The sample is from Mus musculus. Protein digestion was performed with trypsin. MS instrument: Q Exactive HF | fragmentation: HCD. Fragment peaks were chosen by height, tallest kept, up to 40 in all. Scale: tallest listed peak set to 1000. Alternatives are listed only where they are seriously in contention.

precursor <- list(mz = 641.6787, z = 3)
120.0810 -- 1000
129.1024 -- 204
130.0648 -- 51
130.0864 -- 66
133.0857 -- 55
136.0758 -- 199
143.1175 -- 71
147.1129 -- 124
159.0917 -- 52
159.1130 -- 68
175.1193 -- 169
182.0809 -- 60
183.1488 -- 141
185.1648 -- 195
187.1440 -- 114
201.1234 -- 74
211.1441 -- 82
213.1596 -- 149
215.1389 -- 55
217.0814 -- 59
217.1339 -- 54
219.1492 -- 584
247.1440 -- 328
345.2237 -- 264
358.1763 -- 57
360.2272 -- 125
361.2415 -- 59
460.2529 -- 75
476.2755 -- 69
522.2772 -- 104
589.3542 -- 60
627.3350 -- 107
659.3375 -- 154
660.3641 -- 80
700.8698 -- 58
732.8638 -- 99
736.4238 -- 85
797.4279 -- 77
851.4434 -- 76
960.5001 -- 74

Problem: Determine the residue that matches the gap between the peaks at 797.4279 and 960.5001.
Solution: Difference 163.0722, in line with tyrosine (Y) (residue mass 163.0633).

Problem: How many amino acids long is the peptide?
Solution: Peptide length = 16 residues.

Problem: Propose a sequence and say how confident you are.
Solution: FVLVFPLM[+15.9949]YHSLN[+0.9840]GIR
Confidence: 0.99

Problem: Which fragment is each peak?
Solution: immonium F at 120.0810, immonium Y at 136.0758, y_1 at 175.1193, internal PL-CO at 183.1488, internal VL-CO at 185.1648, internal SL at 201.1234, internal PL at 211.1441, internal VL at 213.1596, a_2 at 219.1492, b_2 at 247.1440, y_3 at 345.2237, b_3 at 360.2272, y_4 at 460.2529, y_11-CH4SO 2+ at 627.3350, y_11 2+ at 659.3375, y_6 at 660.3641, y_12-CH4SO 2+ at 700.8698, y_12 2+ at 732.8638, y_7 at 797.4279, y_8 at 960.5001

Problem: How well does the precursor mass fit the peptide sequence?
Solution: Against the calculated m/z of 641.6781, the error is +1.0 ppm.

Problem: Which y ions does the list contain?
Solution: y1, y3, y4, y6, y7, y8, y11 and y12.

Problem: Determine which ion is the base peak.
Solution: Peak at m/z 120.0810, assigned immonium F: the immonium ion of phenylalanine.